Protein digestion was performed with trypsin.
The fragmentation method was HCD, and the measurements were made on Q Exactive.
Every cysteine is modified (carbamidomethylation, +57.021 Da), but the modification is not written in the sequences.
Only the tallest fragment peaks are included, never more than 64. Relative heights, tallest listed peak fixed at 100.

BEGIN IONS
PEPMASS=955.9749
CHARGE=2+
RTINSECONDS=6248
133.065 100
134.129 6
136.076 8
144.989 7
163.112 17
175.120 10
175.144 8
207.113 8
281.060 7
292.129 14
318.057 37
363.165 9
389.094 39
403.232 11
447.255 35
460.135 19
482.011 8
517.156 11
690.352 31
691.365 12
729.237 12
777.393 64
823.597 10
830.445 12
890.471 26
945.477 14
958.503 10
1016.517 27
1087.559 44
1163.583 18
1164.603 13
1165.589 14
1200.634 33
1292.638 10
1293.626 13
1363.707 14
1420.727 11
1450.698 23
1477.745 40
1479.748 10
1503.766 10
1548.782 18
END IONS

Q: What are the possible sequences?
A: SFGAAGGYIAADQWIIDR (prob. 99%)

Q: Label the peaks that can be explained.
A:
mz,ion
175.120,y(1)
403.232,y(3)
830.445,y(6)
945.477,y(7)
1016.517,y(8)
1087.559,y(9)
1200.634,y(10)
1363.707,y(11)
1420.727,y(12)
1477.745,y(13)
1548.782,y(14)
292.129,b(3)
363.165,b(4)
207.113,a(2)
136.076,Imm-Y

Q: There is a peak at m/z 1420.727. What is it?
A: m/z 1420.727 = y(12); the last 12 residues (GYIAADQWIIDR), charge 1+.

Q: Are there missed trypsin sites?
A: No missed cleavages.

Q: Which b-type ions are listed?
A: b3 and b4.